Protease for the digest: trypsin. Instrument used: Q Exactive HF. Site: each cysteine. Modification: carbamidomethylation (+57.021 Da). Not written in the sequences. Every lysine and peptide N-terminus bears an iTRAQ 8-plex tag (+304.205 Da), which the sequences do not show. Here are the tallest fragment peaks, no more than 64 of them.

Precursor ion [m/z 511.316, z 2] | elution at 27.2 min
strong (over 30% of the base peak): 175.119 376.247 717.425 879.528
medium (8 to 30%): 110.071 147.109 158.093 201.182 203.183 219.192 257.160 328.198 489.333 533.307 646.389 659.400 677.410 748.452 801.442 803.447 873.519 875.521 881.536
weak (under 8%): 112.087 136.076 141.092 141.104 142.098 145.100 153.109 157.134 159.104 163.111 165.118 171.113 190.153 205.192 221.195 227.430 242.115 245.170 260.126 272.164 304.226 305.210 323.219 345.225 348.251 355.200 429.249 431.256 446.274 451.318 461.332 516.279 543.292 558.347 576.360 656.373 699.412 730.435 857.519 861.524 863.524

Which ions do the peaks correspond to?
175.119 = y1 | 345.225 = y3 | 446.274 = y4 | 533.307 = y5 | 646.389 = y6 | 376.247 = b1 | 489.333 = b2 | 576.360 = b3 | 677.410 = b4 | 748.452 = b5 | 158.093 = y1-NH3 | 257.160 = y2-NH3 | 328.198 = y3-NH3 | 429.249 = y4-NH3 | 516.279 = y5-NH3 | 558.347 = b3-H2O | 659.400 = b4-H2O | 730.435 = b5-H2O | 348.251 = a1 | 461.332 = a2 | 242.115 = internal STA-H2O | 260.126 = internal STA | 112.087 = immonium R-NH3

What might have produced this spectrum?
AISTAVR (almost certain, 99%)